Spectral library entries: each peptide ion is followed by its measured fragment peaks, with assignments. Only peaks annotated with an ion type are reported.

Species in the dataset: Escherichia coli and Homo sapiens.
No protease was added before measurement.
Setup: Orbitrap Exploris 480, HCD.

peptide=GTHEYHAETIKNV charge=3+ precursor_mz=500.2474
110.0713; 100 = immonium H
363.1533; 47 = b6++
504.7113; 35 = b9-H2O++
513.7180; 35 = b9++
215.1029; 34 = y2-NH3
136.0759; 32 = immonium Y
463.1905; 28 = b8++
232.1299; 28 = y2
360.2261; 22 = y3
398.6720; 21 = b7++
131.0815; 20 = a2
1026.4259; 20 = b9
725.3000; 19 = b6
1008.4139; 19 = b9-H2O
159.0766; 19 = b2
425.1786; 19 = b4
574.3566; 15 = y5
1139.5112; 14 = b10
296.1345; 14 = b3
118.0863; 13 = y1
925.3810; 11 = b8
Assignment confidence: firm, 99%

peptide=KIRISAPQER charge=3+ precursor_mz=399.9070
535.3090; 100 = y9++
529.2733; 76 = y4
265.1402; 52 = y4++
394.2320; 44 = precursor-NH3+++
432.2204; 27 = y3
478.7674; 23 = y8++
652.4138; 21 = b6-NH3
175.1197; 17 = y1
291.1919; 15 = b5-NH3++
669.4427; 14 = b6
581.3784; 13 = b5-NH3
304.1622; 10 = y2
641.4430; 10 = a6
526.7978; 9 = y9-NH3++
415.1904; 8 = y3-NH3
600.3121; 8 = y5
256.6257; 7 = y4-NH3++
326.7118; 7 = b6-NH3++
226.1193; 6 = int PQ
687.3438; 6 = y6
800.4323; 6 = y7
526.3077; 4 = y9-H2O++
512.2471; 4 = y4-NH3
158.0928; 4 = y1-NH3
169.0975; 3 = int AP
191.1343; 3 = b3-NH3++
Assignment confidence: firm, 99%

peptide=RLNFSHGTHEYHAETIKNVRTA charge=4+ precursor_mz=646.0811
641.8281; 100 = precursor-NH3++++
688.4102; 88 = y6
642.0768; 74 = precursor-NH3++++ iso1
560.3159; 68 = y5
110.0713; 62 = immonium H
641.5797; 57 = precursor-H2O++++
902.5408; 38 = y8
618.3358; 32 = b5
671.8189; 31 = b11++
560.5940; 30 = b14+++
590.2827; 29 = b10++
1031.5818; 27 = y9
493.9003; 26 = b12+++
801.4951; 25 = y7
881.9070; 25 = b15-H2O++
594.2783; 24 = b15+++
913.9611; 23 = y16++
755.3958; 22 = b6
1102.6235; 21 = y10
834.9256; 21 = y14++
840.3862; 21 = b14++
701.8758; 19 = y12++
766.3966; 19 = y13++
740.3467; 19 = b12++
620.3435; 16 = y11++
406.7112; 16 = b7++
556.9528; 15 = y14+++
885.4556; 15 = y15++
344.7087; 15 = y6++
517.5806; 15 = b13+++
913.4662; 14 = b8
609.6428; 14 = y16+++
451.7736; 13 = y8++
378.2019; 12 = b6++
551.8160; 12 = y10++
457.2344; 11 = b8++
446.2716; 10 = y4
890.9105; 10 = b15++
525.7657; 10 = b9++
775.8648; 9 = b13++
531.3034; 9 = b4
516.2940; 8 = y9++
655.3286; 8 = y17+++
347.2032; 6 = y3
Assignment confidence: firm, 99%

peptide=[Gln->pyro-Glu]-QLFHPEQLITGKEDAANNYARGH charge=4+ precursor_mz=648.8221
136.0760; 100 = immonium Y
120.0810; 89 = immonium F
110.0715; 49 = immonium H
863.4080; 39 = b7
976.4927; 36 = b8
440.2383; 29 = y4
752.3545; 28 = y14++
227.1759; 22 = int LI
603.3003; 19 = y5
509.2508; 19 = b4
735.3446; 16 = b6
1089.5769; 15 = b9
355.2353; 14 = int QLI
717.3434; 14 = y6
644.8160; 13 = precursor-NH3++++ iso1
242.1506; 12 = int QL
973.4578; 12 = y9
186.1239; 11 = int GK
744.3428; 11 = y14-NH3++ iso1
718.3380; 10 = b19+++
831.3796; 10 = y7
743.8387; 10 = y14-NH3++
156.0767; 9 = y1
215.1397; 9 = int IT
701.8224; 9 = y13++
673.3116; 9 = y12++
199.1810; 9 = int LI-CO
902.4178; 9 = y8
810.4059; 9 = b14++
645.0638; 8 = precursor-NH3++++ iso2
644.5644; 8 = precursor-NH3++++
197.1292; 8 = a2
808.8935; 7 = y15++
187.1447; 7 = int IT-CO
Assignment confidence: firm, 99%